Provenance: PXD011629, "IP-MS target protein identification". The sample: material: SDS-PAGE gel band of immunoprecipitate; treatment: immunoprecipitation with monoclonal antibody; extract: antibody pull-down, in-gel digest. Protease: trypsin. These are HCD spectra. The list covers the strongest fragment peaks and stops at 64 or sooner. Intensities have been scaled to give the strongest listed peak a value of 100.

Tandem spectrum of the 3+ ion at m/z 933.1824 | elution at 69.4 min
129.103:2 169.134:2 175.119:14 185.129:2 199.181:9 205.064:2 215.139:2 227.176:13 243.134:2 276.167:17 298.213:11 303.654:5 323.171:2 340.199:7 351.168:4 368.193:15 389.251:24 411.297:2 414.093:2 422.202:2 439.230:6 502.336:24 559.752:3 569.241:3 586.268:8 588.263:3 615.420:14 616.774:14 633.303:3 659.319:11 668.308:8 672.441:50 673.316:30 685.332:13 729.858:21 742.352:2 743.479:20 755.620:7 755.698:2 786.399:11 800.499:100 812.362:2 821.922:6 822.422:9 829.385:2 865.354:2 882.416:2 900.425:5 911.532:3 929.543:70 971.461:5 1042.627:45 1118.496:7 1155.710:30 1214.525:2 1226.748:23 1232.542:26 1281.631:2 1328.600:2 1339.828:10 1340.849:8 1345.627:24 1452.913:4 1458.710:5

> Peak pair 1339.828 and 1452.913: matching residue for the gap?
The residue matching the gap of 113.085 is leucine or isoleucine (L/I), residue mass 113.084.

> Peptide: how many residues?
It has 29 residues.

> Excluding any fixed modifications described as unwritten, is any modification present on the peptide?
Yes: oxidation on M6 and oxidation on M12.

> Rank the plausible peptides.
{"NGPVAM[Oxidation]VGSAAM[Oxidation]GGILLALIEGAGILLTR": "high, 99%"}

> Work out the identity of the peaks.
175.119 = y1, 185.129 = int. LA, 199.181 = int. IL-CO, 205.064 = int. M[Oxidation]G, 215.139 = int. LT, 227.176 = int. IL, 243.134 = int. IE, 276.167 = y2, 298.213 = int. LLA, 340.199 = a4, 351.168 = b4-NH3, 368.193 = b4, 389.251 = y3, 411.297 = int. ILLA, 422.202 = b5-NH3, 439.230 = b5, 502.336 = y4, 569.241 = b6-NH3, 586.268 = b6, 615.420 = y5, 668.308 = b7-NH3, 672.441 = y6, 685.332 = b7, 742.352 = b8, 743.479 = y7, 800.499 = y8, 812.362 = b9-NH3, 829.385 = b9, 882.416 = b10-H2O, 900.425 = b10, 911.532 = y9-H2O, 929.543 = y9, 971.461 = b11, 1042.627 = y10, 1118.496 = b12, 1155.710 = y11, 1214.525 = b14-H2O, 1226.748 = y12, 1232.542 = b14, 1281.631 = b15-CH4SO, 1328.600 = b15-NH3, 1339.828 = y13, 1345.627 = b15, 1452.913 = y14, 1458.710 = b16

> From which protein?
Mitochondrial import inner membrane translocase subunit Tim17-A (TIMM17A, Q99595, Homo sapiens), residues 107 to 135; the same sequence is also encoded elsewhere (other genes: 1).

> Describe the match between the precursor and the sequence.
The error is +0.4 ppm relative to the theoretical m/z of 933.1820.